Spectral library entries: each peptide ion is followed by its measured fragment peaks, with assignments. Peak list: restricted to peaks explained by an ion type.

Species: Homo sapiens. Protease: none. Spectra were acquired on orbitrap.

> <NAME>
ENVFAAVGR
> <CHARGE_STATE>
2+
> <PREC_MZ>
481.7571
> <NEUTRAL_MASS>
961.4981
[72.08, 0.55] (imm(V))
[84.05, 0.11] (imm(E-18))
[102.06, 0.09] (a(1))
[120.08, 0.39] (imm(F))
[175.12, 0.32] (y(1))
[226.08, 0.25] (b(2)-18)
[232.14, 0.12] (y(2))
[244.09, 0.43] (b(2))
[325.15, 0.17] (b(3)-18)
[326.13, 0.07] (b(3)-17)
[331.21, 0.21] (y(3))
[343.17, 0.08] (b(3))
[402.25, 0.37] (y(4))
[473.28, 0.80] (y(5))
[620.35, 1.00] (y(6))
[719.42, 0.29] (y(7))
Estimated confidence: 99%